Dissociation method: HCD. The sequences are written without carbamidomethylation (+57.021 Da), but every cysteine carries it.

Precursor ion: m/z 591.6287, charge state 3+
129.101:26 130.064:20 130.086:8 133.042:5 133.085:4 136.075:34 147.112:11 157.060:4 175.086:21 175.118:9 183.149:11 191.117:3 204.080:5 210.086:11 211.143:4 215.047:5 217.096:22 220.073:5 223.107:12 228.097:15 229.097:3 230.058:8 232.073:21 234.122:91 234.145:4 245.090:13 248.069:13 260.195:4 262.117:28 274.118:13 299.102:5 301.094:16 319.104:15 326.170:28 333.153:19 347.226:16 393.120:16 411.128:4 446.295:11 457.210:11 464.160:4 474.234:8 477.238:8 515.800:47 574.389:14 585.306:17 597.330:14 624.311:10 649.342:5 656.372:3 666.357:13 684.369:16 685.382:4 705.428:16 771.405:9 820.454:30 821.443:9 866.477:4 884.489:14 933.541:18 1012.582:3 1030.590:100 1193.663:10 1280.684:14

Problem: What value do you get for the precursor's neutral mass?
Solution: The neutral mass is 1771.864 Da, from (m/z − 1.00728) × 3.

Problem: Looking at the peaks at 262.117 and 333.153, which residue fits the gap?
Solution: The spacing of 71.036 matches alanine (A), whose residue mass is 71.037.

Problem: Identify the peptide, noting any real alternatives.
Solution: NFACSYPLDMKVSLK (high, 99%)

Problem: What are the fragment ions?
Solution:
* 129.101 = y1-H2O
* 130.086 = y1-NH3
* 133.042 = imm. C(cam)
* 136.075 = imm. Y
* 147.112 = y1
* 183.149 = internal PL-CO
* 204.080 = internal AC-CO
* 211.143 = internal PL
* 220.073 = internal CS-CO
* 230.058 = internal CS-H2O
* 232.073 = internal AC
* 234.122 = a2
* 245.090 = b2-NH3
* 248.069 = internal CS
* 260.195 = y2
* 262.117 = b2
* 301.094 = internal ACS-H2O
* 319.104 = internal ACS
* 326.170 = internal PLD
* 333.153 = b3
* 347.226 = y3
* 393.120 = internal CSY-H2O
* 411.128 = internal CSY
* 446.295 = y4
* 457.210 = internal PLDM
* 474.234 = internal DMKV
* 515.800 = y9^2
* 574.389 = y5
* 585.306 = internal PLDMK
* 597.330 = y10^2
* 684.369 = internal PLDMKV
* 705.428 = y6
* 820.454 = y7
* 933.541 = y8
* 1012.582 = y9-H2O
* 1030.590 = y9
* 1193.663 = y10
* 1280.684 = y11